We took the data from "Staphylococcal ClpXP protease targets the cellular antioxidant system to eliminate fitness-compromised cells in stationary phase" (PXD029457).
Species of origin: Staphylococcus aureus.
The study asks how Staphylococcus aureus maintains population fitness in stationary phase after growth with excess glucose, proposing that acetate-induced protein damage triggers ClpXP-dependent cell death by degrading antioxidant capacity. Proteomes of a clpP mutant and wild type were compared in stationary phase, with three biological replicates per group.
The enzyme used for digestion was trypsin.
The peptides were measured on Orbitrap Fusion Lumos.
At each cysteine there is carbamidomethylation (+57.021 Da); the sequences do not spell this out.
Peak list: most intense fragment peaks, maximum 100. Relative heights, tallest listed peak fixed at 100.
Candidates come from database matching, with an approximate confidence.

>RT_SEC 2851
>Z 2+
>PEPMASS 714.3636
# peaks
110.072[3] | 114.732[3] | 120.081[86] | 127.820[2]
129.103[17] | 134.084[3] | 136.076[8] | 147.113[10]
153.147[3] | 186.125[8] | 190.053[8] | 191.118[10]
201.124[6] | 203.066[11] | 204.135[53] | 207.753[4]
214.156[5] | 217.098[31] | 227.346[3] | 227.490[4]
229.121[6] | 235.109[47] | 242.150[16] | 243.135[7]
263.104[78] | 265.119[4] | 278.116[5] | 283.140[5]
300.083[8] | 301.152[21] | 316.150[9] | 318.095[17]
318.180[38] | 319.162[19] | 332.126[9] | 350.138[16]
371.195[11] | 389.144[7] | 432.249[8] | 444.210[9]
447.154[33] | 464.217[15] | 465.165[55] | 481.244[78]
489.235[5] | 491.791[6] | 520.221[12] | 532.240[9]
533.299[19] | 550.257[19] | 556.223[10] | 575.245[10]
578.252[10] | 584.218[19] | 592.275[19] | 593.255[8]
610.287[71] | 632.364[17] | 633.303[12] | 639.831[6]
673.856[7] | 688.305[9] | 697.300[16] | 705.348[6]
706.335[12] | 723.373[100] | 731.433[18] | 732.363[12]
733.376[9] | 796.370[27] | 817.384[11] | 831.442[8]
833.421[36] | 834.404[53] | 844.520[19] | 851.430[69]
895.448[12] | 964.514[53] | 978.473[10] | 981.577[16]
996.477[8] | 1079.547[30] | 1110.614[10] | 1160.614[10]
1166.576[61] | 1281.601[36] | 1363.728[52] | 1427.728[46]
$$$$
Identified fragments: y1 +K (147.11); y2 +G (204.14); y3 +D (319.16); y4 +L (432.25); y5 +T (533.30); y6 +V (632.36); y7 +V (731.43); y8 +L (844.52); y9 +H (981.58); y10 +E (1110.61); b1 +[Acetyl]-M[Oxidation] (190.05); b3 +QE (447.15); b4 +H (584.22); b5 +L (697.30); b6 +V (796.37); b7 +V (895.45); b8 +T (996.48); b11 +LDG (1281.60); y1-H2O (129.10); y2-H2O (186.13); y3-H2O (301.15); b4-CH4SO (520.22); b5-CH4SO (633.30); b7-CH4SO (831.44); b8-H2O (978.47); a4 (556.22); precursor-H2O^2+ (705.35); precursor (1427.73); imm(H) (110.07)
Putative peptide: [Acetyl]-M[Oxidation]QEHLVVTLDGK
Estimated confidence: 0.99
Modified residues: acetylation on the N-terminus and oxidation on M1; Calculated mass: 1426.7126 Da; Precursor mass error: +0.0 ppm; Intensity explained: 28%; Measured neutral mass: 1426.713 Da; Stretches of unproven order: none
Likely also present: FDSDIQLEYNGK/2 at m/z 714.84, with b2 (263.10); y3 (318.18); b3 (350.14); b4 (465.17); y4 (481.24); b5 (578.25); y5 (610.29); y6 (723.37); y7 (851.43); y8 (964.51); y9 (1079.55); y10 (1166.58)